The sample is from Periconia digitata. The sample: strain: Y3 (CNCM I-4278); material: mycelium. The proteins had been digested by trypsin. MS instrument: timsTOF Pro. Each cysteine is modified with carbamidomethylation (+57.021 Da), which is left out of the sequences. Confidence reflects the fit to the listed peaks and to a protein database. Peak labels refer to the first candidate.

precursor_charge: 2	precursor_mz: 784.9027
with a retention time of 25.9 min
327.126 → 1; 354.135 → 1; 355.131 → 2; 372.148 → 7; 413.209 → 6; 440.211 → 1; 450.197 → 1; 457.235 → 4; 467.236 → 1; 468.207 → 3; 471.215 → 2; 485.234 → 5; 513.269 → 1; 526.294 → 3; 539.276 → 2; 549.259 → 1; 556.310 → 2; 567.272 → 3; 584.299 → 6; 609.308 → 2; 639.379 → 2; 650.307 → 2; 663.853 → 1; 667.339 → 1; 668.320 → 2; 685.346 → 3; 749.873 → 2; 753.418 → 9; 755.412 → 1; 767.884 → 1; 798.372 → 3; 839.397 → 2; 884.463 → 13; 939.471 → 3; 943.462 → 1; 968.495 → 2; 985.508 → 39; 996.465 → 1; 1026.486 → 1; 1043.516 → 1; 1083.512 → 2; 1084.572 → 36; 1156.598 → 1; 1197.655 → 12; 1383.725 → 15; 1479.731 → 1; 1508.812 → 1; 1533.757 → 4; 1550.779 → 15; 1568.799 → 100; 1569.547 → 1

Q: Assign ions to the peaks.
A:
p 1568.80
y8 985.51
y9 1084.57
y12 1383.73
y7 884.46
y10 1197.66
y6 753.42
b4 372.15
y3 413.21
b6 584.30
b5 485.23
a5 457.24
b6-NH3 567.27
y4 526.29
b7 685.35
b5-NH3 468.21
b8-H2O 798.37
b7-NH3 668.32
y5 639.38
y11^2+ 663.85
b7-H2O 667.34
b10 1043.52
b4-H2O 354.14
b10-NH3 1026.49
b11 1156.60

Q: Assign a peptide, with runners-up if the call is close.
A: ANGEIVTMNLIHEK - 0.99

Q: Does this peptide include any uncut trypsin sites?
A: Missed sites: 0.